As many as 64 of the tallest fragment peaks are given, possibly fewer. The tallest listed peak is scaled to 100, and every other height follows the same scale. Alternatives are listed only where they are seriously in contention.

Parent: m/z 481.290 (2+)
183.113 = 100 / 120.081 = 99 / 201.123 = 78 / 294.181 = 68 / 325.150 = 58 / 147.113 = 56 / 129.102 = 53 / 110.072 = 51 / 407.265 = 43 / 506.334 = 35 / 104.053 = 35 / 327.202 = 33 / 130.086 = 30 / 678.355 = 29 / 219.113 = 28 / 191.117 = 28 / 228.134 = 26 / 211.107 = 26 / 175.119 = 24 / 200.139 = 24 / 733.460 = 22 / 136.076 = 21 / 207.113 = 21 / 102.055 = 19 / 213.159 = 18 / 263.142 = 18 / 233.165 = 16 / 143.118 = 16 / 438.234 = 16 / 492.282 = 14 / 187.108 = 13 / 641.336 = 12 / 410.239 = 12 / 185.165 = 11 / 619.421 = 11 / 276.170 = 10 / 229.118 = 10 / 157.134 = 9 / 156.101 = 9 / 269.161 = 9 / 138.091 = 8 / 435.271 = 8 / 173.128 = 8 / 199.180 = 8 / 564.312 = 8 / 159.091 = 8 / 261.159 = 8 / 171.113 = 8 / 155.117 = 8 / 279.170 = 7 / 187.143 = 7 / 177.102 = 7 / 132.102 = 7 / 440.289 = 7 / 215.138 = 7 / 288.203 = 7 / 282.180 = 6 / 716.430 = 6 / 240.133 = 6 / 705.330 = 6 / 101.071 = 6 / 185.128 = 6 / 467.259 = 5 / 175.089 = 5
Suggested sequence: EVNLVLFK [0.99]
Mods: none
Molecular formula: C46H76N10O12
Species: Drosophila melanogaster
Residues the ladder does not order: E1-V2
Fragment ions: 147.113 (y1 +K); 294.181 (y2 +F); 407.265 (y3 +L); 506.334 (y4 +V); 619.421 (y5 +L); 733.460 (y6 +N); 229.118 (b2 +EV); 129.102 (y1-H2O); 130.086 (y1-NH3); 276.170 (y2-H2O); 716.430 (y6-NH3); 211.107 (b2-H2O); 325.150 (b3-H2O); 438.234 (b4-H2O); 102.055 (a1); 201.123 (a2); 185.165 (int LV-CO); 200.139 (int NL-CO); 213.159 (int LV); 228.134 (int NL); 233.165 (int LF-CO); 261.159 (int LF); 327.202 (int VNL); 440.289 (int NLVL); 120.081 (immonium F)

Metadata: Origin (species): Drosophila melanogaster. Digestion protease: trypsin. Instrument used: Q Exactive. Fragmentation used: HCD.